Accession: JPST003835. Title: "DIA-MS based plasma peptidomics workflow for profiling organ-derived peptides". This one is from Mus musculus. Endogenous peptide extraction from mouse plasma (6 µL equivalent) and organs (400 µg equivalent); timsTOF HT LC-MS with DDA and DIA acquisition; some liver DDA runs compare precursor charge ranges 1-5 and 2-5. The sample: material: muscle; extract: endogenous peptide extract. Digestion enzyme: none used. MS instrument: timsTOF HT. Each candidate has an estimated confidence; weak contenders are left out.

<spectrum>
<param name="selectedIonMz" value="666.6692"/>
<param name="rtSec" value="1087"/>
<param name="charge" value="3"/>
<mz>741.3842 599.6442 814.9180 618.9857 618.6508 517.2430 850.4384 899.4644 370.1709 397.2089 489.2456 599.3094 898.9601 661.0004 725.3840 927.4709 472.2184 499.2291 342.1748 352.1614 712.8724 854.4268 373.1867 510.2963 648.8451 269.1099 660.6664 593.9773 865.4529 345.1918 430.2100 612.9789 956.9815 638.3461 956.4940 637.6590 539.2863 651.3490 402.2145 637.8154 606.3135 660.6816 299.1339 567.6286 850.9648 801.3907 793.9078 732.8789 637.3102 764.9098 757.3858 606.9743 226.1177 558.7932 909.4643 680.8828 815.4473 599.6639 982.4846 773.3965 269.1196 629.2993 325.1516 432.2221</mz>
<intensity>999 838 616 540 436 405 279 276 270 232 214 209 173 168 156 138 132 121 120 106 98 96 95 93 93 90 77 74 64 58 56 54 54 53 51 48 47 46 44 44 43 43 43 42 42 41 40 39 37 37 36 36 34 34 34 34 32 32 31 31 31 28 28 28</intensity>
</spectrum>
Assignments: 269.1099 [y2] | 397.2089 [y3] | 510.2963 [y4] | 638.3461 [y5] | 725.3840 [y6] | 854.4268 [y7] | 982.4846 [y8] | 599.3094 [y10++] | 648.8451 [y11++] | 712.8724 [y12++] | 741.3842 [y13++] | 814.9180 [y14++] | 850.4384 [y15++] | 898.9601 [y16++] | 599.6442 [y16+++] | 927.4709 [y17++] | 618.6508 [y17+++] | 637.6590 [y18+++] | 299.1339 [b4] | 370.1709 [b5] | 517.2430 [b6] | 801.3907 [b9] | 637.3102 [b13++] | 865.4529 [b17++] | 732.8789 [y13-NH3++] | 352.1614 [b5-H2O] | 499.2291 [b6-H2O] | 342.1748 [a5] | 489.2456 [a6] | 773.3965 [a9] | 660.6664 [parent-H2O+++] | 661.0004 [parent-NH3+++] | 226.1177 [internal GPA] | 373.1867 [internal GPAF] | 432.2221 [internal FGQV] | 618.9857 [y17+++ isotope] | 637.8154 [b13++ isotope] | 899.4644 [y16++ isotope]
Rank 1: SGGPAFGQVKSQESQIKSY [99%]
Elemental formula: C87H136N24O30; Theoretical neutral mass: 1996.9854 Da; Share of listed intensity explained: 86%; Bonds covered: 16 of 18; Precursor neutral mass: 1996.986 Da; Residues whose order the peaks leave open: K10-S11, S18-Y19